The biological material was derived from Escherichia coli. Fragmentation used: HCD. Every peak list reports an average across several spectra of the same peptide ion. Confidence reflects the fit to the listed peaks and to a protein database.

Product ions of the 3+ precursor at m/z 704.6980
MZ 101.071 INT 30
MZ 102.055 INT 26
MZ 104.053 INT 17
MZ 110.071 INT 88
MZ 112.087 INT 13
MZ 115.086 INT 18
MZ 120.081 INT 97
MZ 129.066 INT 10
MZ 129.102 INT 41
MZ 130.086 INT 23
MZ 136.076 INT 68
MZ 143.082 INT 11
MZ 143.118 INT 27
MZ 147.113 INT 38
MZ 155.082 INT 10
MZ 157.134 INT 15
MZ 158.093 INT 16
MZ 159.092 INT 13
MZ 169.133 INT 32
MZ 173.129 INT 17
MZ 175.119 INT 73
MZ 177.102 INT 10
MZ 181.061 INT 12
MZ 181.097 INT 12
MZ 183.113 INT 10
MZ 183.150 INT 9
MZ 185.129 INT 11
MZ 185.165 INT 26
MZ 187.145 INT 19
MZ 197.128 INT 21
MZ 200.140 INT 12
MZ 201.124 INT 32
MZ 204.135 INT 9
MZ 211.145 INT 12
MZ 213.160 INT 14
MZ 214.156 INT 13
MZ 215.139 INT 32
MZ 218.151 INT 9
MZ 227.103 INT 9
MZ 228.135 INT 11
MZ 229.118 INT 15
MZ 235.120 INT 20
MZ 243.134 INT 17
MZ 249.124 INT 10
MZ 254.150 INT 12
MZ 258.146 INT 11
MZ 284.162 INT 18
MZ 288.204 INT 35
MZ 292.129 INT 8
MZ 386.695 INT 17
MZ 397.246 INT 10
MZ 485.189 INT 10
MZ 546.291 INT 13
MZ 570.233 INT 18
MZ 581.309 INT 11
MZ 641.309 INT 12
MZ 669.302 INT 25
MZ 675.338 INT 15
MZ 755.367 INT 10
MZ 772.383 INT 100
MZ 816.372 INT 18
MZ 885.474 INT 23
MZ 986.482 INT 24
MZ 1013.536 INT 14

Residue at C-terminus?
Arginine (R)

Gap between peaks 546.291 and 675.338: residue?
Observed 129.047, residue mass 129.043, matched to glutamate (E).

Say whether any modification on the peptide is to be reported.
Yes; oxidation on M5.

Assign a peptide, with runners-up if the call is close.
{"PHSTM[+15.9949]VFIGIQLPEEEIR": "99%"}

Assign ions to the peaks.
772.383 y6, 120.081 imm(F), 110.071 imm(H), 175.119 y1, 288.204 y2, 215.139 int EI-CO, 101.071 imm(Q), 102.055 imm(E), 669.302 b6, 986.482 b9, 885.474 y7, 235.120 b2, 816.372 b7, 570.233 b5, 104.053 imm(M), 243.134 int EI, 386.695 y6++, 158.093 y1-NH3, 675.338 y5, 1013.536 y8, 112.087 imm(R-NH3), 546.291 y4, 211.145 int LP, 641.309 a6, 755.367 y6-NH3, 485.189 int PEEE, 183.150 int LP-CO, 227.103 int PE

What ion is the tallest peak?
The ion at m/z 772.383 is y6, corresponding to the last 6 residues (PEEEIR), charge 1+.

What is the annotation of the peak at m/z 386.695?
Identity of m/z 386.695: y6++ - the last 6 residues (PEEEIR), charge 2+.

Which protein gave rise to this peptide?
Zinc chaperone YjiA (yjiA, P24203), residues 293 to 310.